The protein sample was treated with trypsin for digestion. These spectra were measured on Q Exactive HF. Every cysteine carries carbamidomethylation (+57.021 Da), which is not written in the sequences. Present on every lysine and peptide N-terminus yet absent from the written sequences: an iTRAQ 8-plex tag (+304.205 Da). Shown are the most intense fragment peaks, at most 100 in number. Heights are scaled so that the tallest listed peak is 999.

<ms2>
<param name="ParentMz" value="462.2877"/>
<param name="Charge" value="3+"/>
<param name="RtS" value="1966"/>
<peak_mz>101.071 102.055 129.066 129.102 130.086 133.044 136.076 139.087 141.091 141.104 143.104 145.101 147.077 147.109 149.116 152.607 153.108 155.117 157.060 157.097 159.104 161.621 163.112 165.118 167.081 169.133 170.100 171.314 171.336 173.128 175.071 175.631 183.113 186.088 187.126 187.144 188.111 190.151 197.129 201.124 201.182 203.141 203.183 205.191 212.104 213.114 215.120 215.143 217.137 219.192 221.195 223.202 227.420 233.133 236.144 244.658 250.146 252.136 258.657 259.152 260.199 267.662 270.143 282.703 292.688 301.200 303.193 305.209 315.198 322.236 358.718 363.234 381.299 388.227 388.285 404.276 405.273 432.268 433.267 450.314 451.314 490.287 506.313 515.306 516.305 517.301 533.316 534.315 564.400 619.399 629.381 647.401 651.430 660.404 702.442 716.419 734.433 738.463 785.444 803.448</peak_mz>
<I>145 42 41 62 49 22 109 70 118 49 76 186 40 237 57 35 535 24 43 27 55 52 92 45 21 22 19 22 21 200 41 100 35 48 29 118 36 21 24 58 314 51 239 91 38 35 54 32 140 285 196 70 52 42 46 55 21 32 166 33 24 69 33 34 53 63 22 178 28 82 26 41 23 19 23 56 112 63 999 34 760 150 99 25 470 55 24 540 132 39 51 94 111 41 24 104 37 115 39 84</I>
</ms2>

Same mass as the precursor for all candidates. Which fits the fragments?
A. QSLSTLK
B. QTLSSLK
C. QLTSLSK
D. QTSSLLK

Pick B, QTLSSLK.

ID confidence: 0.99
Fragment ions: 101.071: imm(Q) | 282.703: y2++ | 305.209: tag ion | 405.273: a1 | 433.267: b1 | 451.314: y1 | 516.305: b2-H2O | 534.315: b2 | 564.400: y2 | 619.399: a3 | 647.401: b3 | 651.430: y3 | 716.419: b4-H2O | 734.433: b4 | 738.463: y4 | 803.448: b5-H2O